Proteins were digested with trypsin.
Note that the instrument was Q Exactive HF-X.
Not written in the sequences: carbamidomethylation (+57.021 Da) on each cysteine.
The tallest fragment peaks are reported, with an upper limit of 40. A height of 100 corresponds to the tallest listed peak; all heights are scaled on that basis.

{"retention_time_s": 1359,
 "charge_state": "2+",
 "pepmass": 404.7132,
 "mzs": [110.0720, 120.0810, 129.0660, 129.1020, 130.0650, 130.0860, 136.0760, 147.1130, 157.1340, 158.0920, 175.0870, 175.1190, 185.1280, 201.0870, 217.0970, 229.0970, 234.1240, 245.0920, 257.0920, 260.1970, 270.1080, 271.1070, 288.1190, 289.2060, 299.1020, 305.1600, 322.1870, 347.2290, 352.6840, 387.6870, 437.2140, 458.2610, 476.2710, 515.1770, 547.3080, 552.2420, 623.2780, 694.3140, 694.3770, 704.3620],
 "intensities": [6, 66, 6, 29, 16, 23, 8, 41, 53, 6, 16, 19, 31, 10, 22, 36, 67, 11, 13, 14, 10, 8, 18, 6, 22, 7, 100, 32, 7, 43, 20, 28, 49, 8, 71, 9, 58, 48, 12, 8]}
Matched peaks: 147.1130 y1 +K, 260.1970 y2 +L, 347.2290 y3 +S, 476.2710 y4 +E, 547.3080 y5 +A, 694.3770 y6 +F, 129.1020 y1-H2O, 130.0860 y1-NH3, 458.2610 y4-H2O, 245.0920 b2-NH3, 234.1240 a2, 305.1600 a3, 270.1080 internal-AES-H2O, 288.1190 internal-AES, 120.0810 Imm-F
Peptide: NFAESLK
Probability correct: 99%
Elemental formula: C36H57N9O12; Theoretical neutral mass: 807.4127 Da; Intensity explained: 45%; Backbone bonds with an ion: 6 of 6; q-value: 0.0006